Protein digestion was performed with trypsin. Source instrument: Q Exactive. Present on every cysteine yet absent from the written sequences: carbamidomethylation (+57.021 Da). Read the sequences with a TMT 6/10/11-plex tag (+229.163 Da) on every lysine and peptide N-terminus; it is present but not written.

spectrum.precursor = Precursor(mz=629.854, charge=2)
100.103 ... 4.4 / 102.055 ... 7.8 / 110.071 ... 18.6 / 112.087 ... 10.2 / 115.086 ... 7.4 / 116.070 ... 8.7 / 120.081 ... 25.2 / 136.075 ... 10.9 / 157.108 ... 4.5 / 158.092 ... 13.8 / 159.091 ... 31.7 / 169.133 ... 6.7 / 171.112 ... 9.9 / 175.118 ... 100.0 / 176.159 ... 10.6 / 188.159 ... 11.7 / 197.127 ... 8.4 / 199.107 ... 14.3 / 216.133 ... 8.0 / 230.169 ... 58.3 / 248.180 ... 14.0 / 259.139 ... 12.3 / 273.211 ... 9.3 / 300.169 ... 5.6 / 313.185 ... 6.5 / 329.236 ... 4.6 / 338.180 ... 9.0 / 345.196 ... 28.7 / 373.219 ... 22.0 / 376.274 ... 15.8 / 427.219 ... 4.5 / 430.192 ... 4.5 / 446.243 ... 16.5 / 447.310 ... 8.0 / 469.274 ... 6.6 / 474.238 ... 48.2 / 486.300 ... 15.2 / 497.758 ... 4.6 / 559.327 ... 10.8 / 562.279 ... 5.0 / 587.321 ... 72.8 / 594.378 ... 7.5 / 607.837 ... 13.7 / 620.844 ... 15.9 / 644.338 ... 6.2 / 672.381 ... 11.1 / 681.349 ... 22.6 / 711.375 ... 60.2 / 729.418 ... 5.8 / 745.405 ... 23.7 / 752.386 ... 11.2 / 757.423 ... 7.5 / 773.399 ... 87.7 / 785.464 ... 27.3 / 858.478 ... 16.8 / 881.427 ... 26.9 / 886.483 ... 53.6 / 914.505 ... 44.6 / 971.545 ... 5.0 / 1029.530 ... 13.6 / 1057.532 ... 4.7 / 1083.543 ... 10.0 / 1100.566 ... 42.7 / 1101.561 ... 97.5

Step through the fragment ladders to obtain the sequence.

A neutral mass of 1257.693 Da follows from the precursor at m/z 629.854 with charge 2+.

y series, C-terminal residue first, counted from water plus a proton (19.018):
y1 175.118: +156.100 = R
y3 373.219: +198.101 = a gap (could be P + T, in either order)
y4 486.300: +113.081 = L/I
y5 672.381: +186.081 = W
y6 785.464: +113.083 = L/I
y7 914.505: +129.041 = E
Subtracting the last y ion from MH+: 344.20 = D with the terminal +229.16

Here is the b series, read from the N-terminus and starting from a proton (1.007):
b1 345.196: +344.189 = D with the terminal +229.16
b2 474.238: +129.042 = E
b3 587.321: +113.083 = L/I
b4 773.399: +186.078 = W
b5 886.483: +113.084 = L/I
Gap from the last b ion to MH+ - H2O: 354.21 = an unread stretch

Combined: DELWL<198.101>R. These steps give only the mass of each gap. Each L may be isoleucine.

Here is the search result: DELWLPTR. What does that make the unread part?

PT weighs 198.100, for the gap of 198.101.
The whole peptide comes to 1257.692 Da, against 1257.693 measured.

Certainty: 0.99
Explained peaks: 175.12 y1; 373.22 y3; 486.30 y4; 672.38 y5; 785.46 y6; 914.51 y7; 345.20 b1; 474.24 b2; 587.32 b3; 773.40 b4; 886.48 b5; 157.11 y1-H2O; 158.09 y1-NH3; 259.14 y2-NH3; 469.27 y4-NH3; 446.24 a2; 559.33 a3; 745.41 a4; 620.84 prec-H2O^2; 171.11 internal PT-CO; 199.11 internal PT; 300.17 internal LW; 102.06 imm. E; 112.09 imm. R-NH3; 159.09 imm. W; 230.17 intact tag